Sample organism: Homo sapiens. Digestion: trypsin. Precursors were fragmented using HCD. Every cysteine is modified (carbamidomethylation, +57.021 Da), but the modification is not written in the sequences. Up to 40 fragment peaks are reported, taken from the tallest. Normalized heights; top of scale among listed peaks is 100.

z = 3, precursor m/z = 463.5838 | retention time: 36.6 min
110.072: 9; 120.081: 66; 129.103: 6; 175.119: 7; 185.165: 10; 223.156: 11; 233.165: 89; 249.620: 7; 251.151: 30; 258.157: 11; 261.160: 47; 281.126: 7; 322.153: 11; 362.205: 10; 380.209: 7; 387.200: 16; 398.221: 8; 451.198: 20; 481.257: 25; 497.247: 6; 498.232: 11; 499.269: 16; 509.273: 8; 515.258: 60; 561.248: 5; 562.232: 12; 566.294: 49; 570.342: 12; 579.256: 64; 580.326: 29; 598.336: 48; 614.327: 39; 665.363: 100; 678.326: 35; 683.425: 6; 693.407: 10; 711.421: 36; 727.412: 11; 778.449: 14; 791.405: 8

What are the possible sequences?
HLFTVLVQEM(+15.99)R
Est. probability: 0.99
Runners-up: n/a

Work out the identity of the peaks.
{"110.072": "immonium H", "120.081": "immonium F", "175.119": "y1", "223.156": "a2", "233.165": "LF-CO internal", "251.151": "b2", "258.157": "y2-CH4SO", "261.160": "LF internal", "281.126": "y4-H2O++", "322.153": "y2", "380.209": "b3-H2O", "387.200": "y6-H2O++", "398.221": "b3", "451.198": "y3", "481.257": "b4-H2O", "499.269": "b4", "515.258": "y4-CH4SO", "561.248": "y4-H2O", "562.232": "y4-NH3", "570.342": "a5", "579.256": "y4", "580.326": "b5-H2O", "598.336": "b5", "614.327": "y5-CH4SO", "678.326": "y5", "683.425": "a6", "693.407": "b6-H2O", "711.421": "b6", "727.412": "y6-CH4SO", "791.405": "y6"}

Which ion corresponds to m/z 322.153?
m/z 322.153 represents y2, namely the last 2 residues (MR), charge 1+.

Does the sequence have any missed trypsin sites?
Zero missed sites.

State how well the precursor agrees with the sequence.
The expected m/z is 463.5833, making the error +1.0 ppm.